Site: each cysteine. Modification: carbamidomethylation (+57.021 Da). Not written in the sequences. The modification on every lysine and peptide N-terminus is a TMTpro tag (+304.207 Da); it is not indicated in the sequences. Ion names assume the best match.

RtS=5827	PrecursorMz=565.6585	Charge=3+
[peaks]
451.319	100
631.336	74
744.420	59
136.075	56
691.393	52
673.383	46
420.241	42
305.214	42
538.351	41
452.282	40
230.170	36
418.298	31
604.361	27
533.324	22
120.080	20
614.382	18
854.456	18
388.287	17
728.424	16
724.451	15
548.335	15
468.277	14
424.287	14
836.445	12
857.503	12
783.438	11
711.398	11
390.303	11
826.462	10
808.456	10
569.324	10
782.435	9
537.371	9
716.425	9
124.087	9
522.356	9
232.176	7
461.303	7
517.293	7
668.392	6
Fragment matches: immonium Y = 136.075; intact tag = 305.214; b1 = 420.241; y1 = 451.319; b2 = 533.324; b3 = 604.361; y2 = 614.382; b4-H2O = 673.383; b4 = 691.393; y3-NH3 = 711.398; y3 = 728.424; a5 = 826.462; b5-H2O = 836.445; b5 = 854.456
First choice: DLASYLNYK
Conf.: 99%
Lower-ranked matches: none
Chemical formula: C66[13C]14H125N13[15N]4O22
Calculated monoisotopic mass: 1693.9536 Da
Precursor mass error: +0.0 ppm
Explained intensity: 49%
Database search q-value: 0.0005
From protein: Transmembrane protein 214 (Tmem214, Q8BM55)
Residues: 144-152
Taxon: Mus musculus
Measured neutral mass: 1693.954 Da
Stretches of unproven order: none

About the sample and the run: The sample derives from Mus musculus. For digestion, trypsin was used. Data acquired on Orbitrap Fusion Lumos.